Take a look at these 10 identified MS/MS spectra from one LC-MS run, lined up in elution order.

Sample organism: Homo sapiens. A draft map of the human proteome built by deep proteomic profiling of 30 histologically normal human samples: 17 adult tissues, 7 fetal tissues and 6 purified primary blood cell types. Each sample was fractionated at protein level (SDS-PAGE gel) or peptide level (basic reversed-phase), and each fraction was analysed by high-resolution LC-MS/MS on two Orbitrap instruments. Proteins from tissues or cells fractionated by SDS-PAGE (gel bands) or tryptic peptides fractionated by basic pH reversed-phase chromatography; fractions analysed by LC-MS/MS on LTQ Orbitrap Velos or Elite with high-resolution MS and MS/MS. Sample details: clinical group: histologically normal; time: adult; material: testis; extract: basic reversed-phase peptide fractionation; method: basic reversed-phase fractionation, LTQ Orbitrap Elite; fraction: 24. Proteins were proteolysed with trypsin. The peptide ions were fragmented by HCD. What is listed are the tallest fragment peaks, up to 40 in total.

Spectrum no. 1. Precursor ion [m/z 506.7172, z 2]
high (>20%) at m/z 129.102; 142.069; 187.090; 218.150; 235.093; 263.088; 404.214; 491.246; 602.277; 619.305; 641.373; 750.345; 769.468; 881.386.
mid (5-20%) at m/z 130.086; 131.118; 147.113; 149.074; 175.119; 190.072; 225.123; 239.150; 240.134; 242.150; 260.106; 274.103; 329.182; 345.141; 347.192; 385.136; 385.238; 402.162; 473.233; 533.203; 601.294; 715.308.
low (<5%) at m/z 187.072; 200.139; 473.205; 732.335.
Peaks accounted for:
- y1, 147.113
- y2, 218.150
- y3, 347.192
- y4, 404.214
- y5, 491.246
- y6, 619.305
- y7, 750.345
- y8, 881.386
- b2, 263.088
- y1-H2O, 129.102
- y1-NH3, 130.086
- y2-H2O, 200.139
- y3-H2O, 329.182
- y5-H2O, 473.233
- y6-H2O, 601.294
- y6-NH3, 602.277
- y7-H2O, 732.335
- a2, 235.093
- GE internal, 187.072
- MQ internal, 260.106
- SGE internal, 274.103
- SGEA internal, 345.141
- QSGE internal, 402.162
Likeliest peptide: MMMQSGEAK 99%

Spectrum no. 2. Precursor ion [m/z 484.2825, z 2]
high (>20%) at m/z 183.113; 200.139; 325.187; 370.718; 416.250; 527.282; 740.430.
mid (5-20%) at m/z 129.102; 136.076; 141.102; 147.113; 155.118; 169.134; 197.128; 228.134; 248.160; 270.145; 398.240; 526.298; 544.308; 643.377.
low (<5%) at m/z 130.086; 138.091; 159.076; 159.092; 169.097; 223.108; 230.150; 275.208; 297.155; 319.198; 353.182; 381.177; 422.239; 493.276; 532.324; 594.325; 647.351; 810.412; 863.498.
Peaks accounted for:
- y1, 147.113
- y2, 248.160
- y3, 319.198
- y4, 416.250
- y5, 544.308
- y6, 643.377
- y7, 740.430
- y7++, 370.718
- b2, 228.134
- b3, 325.187
- y1-H2O, 129.102
- y1-NH3, 130.086
- y2-H2O, 230.150
- y4-H2O, 398.240
- y5-H2O, 526.298
- y5-NH3, 527.282
- a2, 200.139
- PA-CO internal, 141.102
- PA internal, 169.097
- PV-CO internal, 169.134
- PV internal, 197.128
- PAT internal, 270.145
- QPA internal, 297.155
- PVQP internal, 422.239
- PVQPA internal, 493.276
- PVQPAT internal, 594.325
Likeliest peptide: NLPVQPATK 99%

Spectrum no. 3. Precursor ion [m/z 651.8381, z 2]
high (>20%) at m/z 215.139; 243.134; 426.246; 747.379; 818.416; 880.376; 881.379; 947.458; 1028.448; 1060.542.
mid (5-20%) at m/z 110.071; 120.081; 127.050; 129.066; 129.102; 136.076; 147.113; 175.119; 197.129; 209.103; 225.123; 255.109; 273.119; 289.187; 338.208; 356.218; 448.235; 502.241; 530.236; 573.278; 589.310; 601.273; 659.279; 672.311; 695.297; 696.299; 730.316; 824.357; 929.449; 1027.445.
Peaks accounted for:
- y1, 147.113
- y3, 289.187
- y4, 426.246
- y5, 589.310
- y7, 747.379
- y8, 818.416
- y9, 947.458
- y10, 1060.542
- b2, 243.134
- b3, 356.218
- y1-H2O, 129.102
- y9-H2O, 929.449
- b2-H2O, 225.123
- b3-H2O, 338.208
- a2, 215.139
- AG internal, 129.066
- HA internal, 209.103
- imm. H, 110.071
- imm. Y, 136.076
Likeliest peptide: ELLEAGTYHAAK 99%
Likely also present: GSQFGQSC[Carbamidomethyl]C[Carbamidomethyl]LR (2+, m/z 650.28): y1 175.119, b3 273.119, y3 448.235, y5 695.297, y7 880.376, y8 1027.445

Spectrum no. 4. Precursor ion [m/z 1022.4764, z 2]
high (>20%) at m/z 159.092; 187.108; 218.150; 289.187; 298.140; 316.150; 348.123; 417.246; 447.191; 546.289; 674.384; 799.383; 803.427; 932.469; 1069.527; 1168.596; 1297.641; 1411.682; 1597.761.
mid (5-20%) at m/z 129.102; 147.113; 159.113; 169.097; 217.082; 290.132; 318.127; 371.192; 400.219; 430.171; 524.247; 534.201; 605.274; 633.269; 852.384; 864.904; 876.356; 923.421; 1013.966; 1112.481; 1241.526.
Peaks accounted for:
- y1, 147.113
- y2, 218.150
- y3, 289.187
- y4, 417.246
- y5, 546.289
- y6, 674.384
- y7, 803.427
- y8, 932.469
- y9, 1069.527
- y10, 1168.596
- y11, 1297.641
- y12, 1411.682
- y13, 1597.761
- y13++, 799.383
- y14++, 864.904
- b2, 187.108
- b3, 316.150
- b4, 447.191
- b5, 633.269
- b7, 876.356
- b9, 1112.481
- b10, 1241.526
- y1-H2O, 129.102
- y4-NH3, 400.219
- b2-H2O, 169.097
- b3-H2O, 298.140
- a2, 159.113
- a5, 605.274
- prec-NH3++, 1013.966
- SE internal, 217.082
- MW-CO internal, 290.132
- MW internal, 318.127
- SEM internal, 348.123
- WNE internal, 430.171
- HEEK internal, 524.247
- SEMW internal, 534.201
- imm. W, 159.092
Likeliest peptide: VSEMWNEVHEEKEQAAK 99%

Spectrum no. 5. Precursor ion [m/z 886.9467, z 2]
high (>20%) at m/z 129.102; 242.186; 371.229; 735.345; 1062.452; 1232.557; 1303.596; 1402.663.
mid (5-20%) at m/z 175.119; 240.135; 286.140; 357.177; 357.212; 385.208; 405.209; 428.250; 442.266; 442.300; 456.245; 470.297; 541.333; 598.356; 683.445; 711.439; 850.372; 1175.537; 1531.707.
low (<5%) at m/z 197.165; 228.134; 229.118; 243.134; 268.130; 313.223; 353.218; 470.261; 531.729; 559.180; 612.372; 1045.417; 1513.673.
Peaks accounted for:
- y1, 175.119
- y3, 405.209
- y6, 735.345
- y7, 850.372
- y9, 1062.452
- y9++, 531.729
- y10, 1175.537
- y11, 1232.557
- y12, 1303.596
- y13, 1402.663
- y14, 1531.707
- b2, 242.186
- b3, 371.229
- b4, 470.297
- b5, 541.333
- b6, 598.356
- b7, 711.439
- y9-NH3, 1045.417
- b3-H2O, 353.218
- a4, 442.300
- a7, 683.445
- VAG internal, 228.134
- EV internal, 229.118
- EVAG internal, 357.177
- KEV internal, 357.212
- KEVA internal, 428.250
- PDDC[Carbamidomethyl]A internal, 559.180
Likeliest peptide: LKEVAGLPDDC[Carbamidomethyl]AVTER 99%

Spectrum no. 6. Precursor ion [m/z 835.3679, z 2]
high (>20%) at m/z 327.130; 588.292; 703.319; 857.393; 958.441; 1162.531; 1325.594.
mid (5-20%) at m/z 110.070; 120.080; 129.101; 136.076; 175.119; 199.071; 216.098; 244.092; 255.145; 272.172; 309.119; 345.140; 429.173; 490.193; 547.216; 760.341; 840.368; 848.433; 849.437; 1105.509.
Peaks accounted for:
- y1, 175.119
- y2, 272.172
- y5, 588.292
- y6, 703.319
- y7, 760.341
- y8, 857.393
- y9, 958.441
- y10, 1105.509
- y11, 1162.531
- y12, 1325.594
- b3, 345.140
- y2-NH3, 255.145
- y8-NH3, 840.368
- b2-H2O, 199.071
- b3-H2O, 327.130
- b4-H2O, 490.193
- b5-H2O, 547.216
- SQ internal, 216.098
- imm. F, 120.080
- imm. Y, 136.076
Likeliest peptide: ESQYGFTPGN[Deamidated]GQMPR 99%

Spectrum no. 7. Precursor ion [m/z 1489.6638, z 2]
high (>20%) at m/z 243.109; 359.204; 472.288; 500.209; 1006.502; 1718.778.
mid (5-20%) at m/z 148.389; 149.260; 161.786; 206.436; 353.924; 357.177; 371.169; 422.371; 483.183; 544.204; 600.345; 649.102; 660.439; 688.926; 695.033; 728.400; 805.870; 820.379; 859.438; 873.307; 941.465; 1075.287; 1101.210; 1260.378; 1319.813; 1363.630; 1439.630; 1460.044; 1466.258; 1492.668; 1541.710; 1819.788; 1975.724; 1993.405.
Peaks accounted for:
- y3, 359.204
- y4, 472.288
- y5, 600.345
- y6, 728.400
- y7, 859.438
- y8, 1006.502
- y11, 1363.630
- y12, 1492.668
- y14, 1718.778
- b2, 243.109
- b3, 371.169
- b4, 500.209
- b4-NH3, 483.183
- QEV internal, 357.177
Likeliest peptide: NQQEVSSASNNTPEEQNDFMQQLPSR 90%

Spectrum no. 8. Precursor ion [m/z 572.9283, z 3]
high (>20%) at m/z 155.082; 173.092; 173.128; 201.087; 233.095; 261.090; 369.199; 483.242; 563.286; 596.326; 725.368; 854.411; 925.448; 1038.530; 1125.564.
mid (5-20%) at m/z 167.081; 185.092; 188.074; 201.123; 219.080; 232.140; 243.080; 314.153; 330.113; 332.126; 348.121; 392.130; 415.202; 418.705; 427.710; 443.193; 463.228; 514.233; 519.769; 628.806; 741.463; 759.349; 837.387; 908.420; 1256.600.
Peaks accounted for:
- y2, 232.140
- y3, 369.199
- y4, 483.242
- y5, 596.326
- y6, 725.368
- y7, 854.411
- y7++, 427.710
- y8, 925.448
- y8++, 463.228
- y9, 1038.530
- y9++, 519.769
- y10, 1125.564
- y10++, 563.286
- y11, 1256.600
- y11++, 628.806
- b2, 201.087
- b3, 332.126
- y7-NH3, 837.387
- y7-H2O++, 418.705
- y8-NH3, 908.420
- a2, 173.092
- SL-CO internal, 173.128
- SL internal, 201.123
- MS internal, 219.080
- EM-CO internal, 233.095
- EM-H2O internal, 243.080
- EM internal, 261.090
- EMS-H2O internal, 330.113
- EMS internal, 348.121
- MEM internal, 392.130
Likeliest peptide: AEMEMSLAEELNHGR 99%

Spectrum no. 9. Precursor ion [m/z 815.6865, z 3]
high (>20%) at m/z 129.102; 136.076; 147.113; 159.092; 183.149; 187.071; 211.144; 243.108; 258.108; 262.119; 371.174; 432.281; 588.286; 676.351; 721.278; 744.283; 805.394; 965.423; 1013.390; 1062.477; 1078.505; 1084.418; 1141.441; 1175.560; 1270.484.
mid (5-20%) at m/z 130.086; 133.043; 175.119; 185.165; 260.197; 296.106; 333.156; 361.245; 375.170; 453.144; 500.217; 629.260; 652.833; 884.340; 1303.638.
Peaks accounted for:
- y1, 147.113
- y2, 260.197
- y3, 361.245
- y4, 432.281
- y6, 676.351
- y7, 805.394
- y8, 965.423
- y9, 1078.505
- y10, 1175.560
- y10++, 588.286
- b3, 375.170
- b5, 721.278
- b6, 884.340
- b7, 1013.390
- b8, 1084.418
- b9, 1141.441
- b10, 1270.484
- y1-H2O, 129.102
- y1-NH3, 130.086
- PL-CO internal, 183.149
- GE internal, 187.071
- PL internal, 211.144
- EAG internal, 258.108
- PLC[Carbamidomethyl] internal, 371.174
- C[Carbamidomethyl]YE internal, 453.144
- EPLC[Carbamidomethyl] internal, 500.217
- PLC[Carbamidomethyl]EE internal, 629.260
- PLC[Carbamidomethyl]EED internal, 744.283
- imm. C(cam), 133.043
- imm. Y, 136.076
- imm. W, 159.092
Likeliest peptide: KMDWC[Carbamidomethyl]YEAGEPLC[Carbamidomethyl]EEDATLK 99%

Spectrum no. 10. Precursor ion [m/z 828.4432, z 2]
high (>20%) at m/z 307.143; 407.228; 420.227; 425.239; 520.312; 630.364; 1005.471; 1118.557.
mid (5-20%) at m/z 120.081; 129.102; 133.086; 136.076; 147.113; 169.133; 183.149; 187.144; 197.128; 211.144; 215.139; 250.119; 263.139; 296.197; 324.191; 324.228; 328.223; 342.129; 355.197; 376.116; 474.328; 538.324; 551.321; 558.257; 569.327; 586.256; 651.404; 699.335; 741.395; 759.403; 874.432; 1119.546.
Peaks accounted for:
- y1, 147.113
- y2, 307.143
- y3, 420.227
- y5, 630.364
- y6, 759.403
- y7, 874.432
- y8, 1005.471
- y9, 1118.557
- b3, 324.191
- b4, 425.239
- b5, 538.324
- b6, 651.404
- y1-H2O, 129.102
- y6-H2O, 741.395
- b4-H2O, 407.228
- b5-H2O, 520.312
- a3, 296.197
- PL-CO internal, 183.149
- IT-CO internal, 187.144
- IT-H2O internal, 197.128
- PL internal, 211.144
- IT internal, 215.139
- PLL internal, 324.228
- ITL internal, 328.223
- DEP internal, 342.129
- MDE internal, 376.116
Likeliest peptide: [Gln->pyro-Glu]-QVITLLMDEPLLC[Carbamidomethyl]K 99%